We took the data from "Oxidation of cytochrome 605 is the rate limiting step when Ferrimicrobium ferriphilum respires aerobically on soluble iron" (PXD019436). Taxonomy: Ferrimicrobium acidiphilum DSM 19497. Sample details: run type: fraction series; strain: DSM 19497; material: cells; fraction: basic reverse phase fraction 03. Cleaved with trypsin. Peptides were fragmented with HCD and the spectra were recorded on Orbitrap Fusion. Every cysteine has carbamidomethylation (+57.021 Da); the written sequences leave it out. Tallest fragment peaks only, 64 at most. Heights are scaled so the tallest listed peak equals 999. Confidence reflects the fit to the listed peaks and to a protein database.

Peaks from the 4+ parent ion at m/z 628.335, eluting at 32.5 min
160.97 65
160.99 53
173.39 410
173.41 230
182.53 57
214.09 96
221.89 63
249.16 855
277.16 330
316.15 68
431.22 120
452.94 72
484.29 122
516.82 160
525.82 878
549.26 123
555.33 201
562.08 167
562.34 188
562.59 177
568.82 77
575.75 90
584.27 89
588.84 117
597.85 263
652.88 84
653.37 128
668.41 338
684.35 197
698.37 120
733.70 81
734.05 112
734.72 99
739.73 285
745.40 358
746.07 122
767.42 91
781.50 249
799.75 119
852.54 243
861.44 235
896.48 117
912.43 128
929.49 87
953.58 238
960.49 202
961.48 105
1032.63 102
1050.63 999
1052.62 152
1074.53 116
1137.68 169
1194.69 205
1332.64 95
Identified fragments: 484.29 -> y4, 555.33 -> y5, 668.41 -> y6, 781.50 -> y7, 852.54 -> y8, 953.58 -> y9, 1050.63 -> y10, 525.82 -> y10++, 1194.69 -> y12, 597.85 -> y12++, 745.40 -> y22+++, 799.75 -> y23+++, 277.16 -> b2, 431.22 -> b8++, 960.49 -> b9, 1074.53 -> b10, 1032.63 -> y10-H2O, 516.82 -> y10-H2O++, 588.84 -> y12-H2O++, 652.88 -> y13-H2O++, 653.37 -> y13-NH3++, 249.16 -> a2
Assignment: LYAAYHAAVNNQGSPTAILAHTVK
Probability correct: 99%
Also possible: none
Modified residues: none | Calculated mass: 2509.3078 Da | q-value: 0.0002 | Protein: Pyruvate dehydrogenase E1 component (aceE, A0A0D8FY29) | Protein positions: 423-446 | Order not fixed by the main ion series: A3-A8, N11-Q12, G13-S14, H21-K24